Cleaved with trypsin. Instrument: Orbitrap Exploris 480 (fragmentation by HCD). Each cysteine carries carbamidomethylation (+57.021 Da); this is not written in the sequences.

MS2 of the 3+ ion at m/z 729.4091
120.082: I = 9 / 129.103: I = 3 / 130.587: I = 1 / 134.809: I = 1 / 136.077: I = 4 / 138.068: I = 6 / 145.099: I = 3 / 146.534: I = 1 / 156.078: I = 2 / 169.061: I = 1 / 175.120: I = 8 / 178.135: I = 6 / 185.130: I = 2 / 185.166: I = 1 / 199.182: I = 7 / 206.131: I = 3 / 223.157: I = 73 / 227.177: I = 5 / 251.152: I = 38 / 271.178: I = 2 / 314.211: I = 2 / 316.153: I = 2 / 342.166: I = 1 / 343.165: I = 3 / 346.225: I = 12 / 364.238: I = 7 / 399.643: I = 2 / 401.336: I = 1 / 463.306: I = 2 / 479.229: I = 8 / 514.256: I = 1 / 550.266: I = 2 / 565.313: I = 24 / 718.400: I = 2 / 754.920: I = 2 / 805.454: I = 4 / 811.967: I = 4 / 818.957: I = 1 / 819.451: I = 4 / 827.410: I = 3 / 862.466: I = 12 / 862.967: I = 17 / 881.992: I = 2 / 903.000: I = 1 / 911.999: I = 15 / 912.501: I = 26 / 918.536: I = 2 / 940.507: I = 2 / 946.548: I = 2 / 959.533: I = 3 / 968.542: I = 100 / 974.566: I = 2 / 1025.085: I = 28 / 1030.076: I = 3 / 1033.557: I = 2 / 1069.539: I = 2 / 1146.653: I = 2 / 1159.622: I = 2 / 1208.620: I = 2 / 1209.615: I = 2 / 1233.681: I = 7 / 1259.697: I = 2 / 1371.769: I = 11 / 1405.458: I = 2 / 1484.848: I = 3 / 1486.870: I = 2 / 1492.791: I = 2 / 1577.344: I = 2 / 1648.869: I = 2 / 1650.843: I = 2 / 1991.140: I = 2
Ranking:
1. HILVSQGLIRELFDYNLR (prob. 0.99)
Theoretical neutral mass: 2185.2008 Da; Share of listed intensity explained: 78%; Neutral mass: 2185.205 Da; Order not shown by the fragments: G7-R10, E11-L12, F13-D14, Y15-L17
Fragment matches: y(16)++ 968.542; a(2) 223.157; b(2) 251.152; y(17)++ 1025.085; y(15)++ isotope 912.501; y(4) 565.313; y(14)++ isotope 862.967; y(15)++ 911.999; y(14)++ 862.466; b(3)-H2O 346.225; imm F 120.082; y(1) 175.120; int IL-CO 199.182; b(3) 364.238; int IL 227.177; imm Y 136.077; y(16)-H2O++ 959.533; y(6) 827.410; y(8) 1069.539; y(9)-NH3 isotope 1209.615; y(2)-NH3 271.178; b(4) 463.306; y(12)++ 754.920; y(9)-NH3 1208.620; b(7)-NH3 718.400; y(13)++ 818.957; y(15)-H2O++ 903.000